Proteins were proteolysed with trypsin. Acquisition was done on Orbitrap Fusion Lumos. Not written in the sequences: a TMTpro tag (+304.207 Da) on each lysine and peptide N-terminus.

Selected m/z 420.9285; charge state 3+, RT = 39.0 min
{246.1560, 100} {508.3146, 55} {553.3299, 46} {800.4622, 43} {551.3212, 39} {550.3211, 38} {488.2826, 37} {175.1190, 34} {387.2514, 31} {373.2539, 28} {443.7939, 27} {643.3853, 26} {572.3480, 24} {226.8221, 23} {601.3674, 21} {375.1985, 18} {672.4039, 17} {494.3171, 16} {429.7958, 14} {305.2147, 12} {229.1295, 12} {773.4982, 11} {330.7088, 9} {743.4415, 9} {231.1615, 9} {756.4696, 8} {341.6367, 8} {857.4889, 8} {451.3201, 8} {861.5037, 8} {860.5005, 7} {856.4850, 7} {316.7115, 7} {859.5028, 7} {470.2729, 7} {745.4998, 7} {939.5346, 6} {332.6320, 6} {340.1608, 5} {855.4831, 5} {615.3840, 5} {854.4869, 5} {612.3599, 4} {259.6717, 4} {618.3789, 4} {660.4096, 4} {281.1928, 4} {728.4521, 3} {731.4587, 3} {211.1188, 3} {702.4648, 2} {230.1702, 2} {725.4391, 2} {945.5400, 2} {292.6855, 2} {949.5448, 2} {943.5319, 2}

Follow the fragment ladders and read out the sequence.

The precursor, m/z 420.9285 with charge state 3+, has neutral mass 1259.764 Da.

y ladder as read from the C-terminus, with water plus a proton (19.018) as the base:
y1 175.1190: +156.1012 = R
y2 246.1560: +71.0370 = A
y3 375.1985: +129.0425 = E
y4 488.2826: +113.0841 = L/I
y5 601.3674: +113.0848 = L/I
y6 672.4039: +71.0365 = A
y7 743.4415: +71.0376 = A
y8 800.4622: +57.0207 = G
What remains between the final y ion and the whole peptide (MH+)? 460.31 = R with the terminal +304.21

Reading from the N-terminal end, the b series starts at a proton (1.007):
b ion 660.4096: +659.4023 = a stretch of undetermined residues
b ion 773.4982: +113.0886 = L/I

So the match is RGAAIIEAR, and its mass works out to 1259.763 Da. The mass differences alone cannot distinguish L from I.

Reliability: secure, 99%
Assigned peaks: 175.1190 [y1], 246.1560 [y2], 375.1985 [y3], 488.2826 [y4], 601.3674 [y5], 672.4039 [y6], 743.4415 [y7], 800.4622 [y8], 231.1615 [b1++], 259.6717 [b2++], 660.4096 [b4], 330.7088 [b4++], 773.4982 [b5], 387.2514 [b5++], 443.7939 [b6++], 508.3146 [b7++], 229.1295 [y2-NH3], 470.2729 [y4-H2O], 572.3480 [b3-NH3], 643.3853 [b4-NH3], 756.4696 [b5-NH3], 745.4998 [a5], 305.2147 [cleaved tag]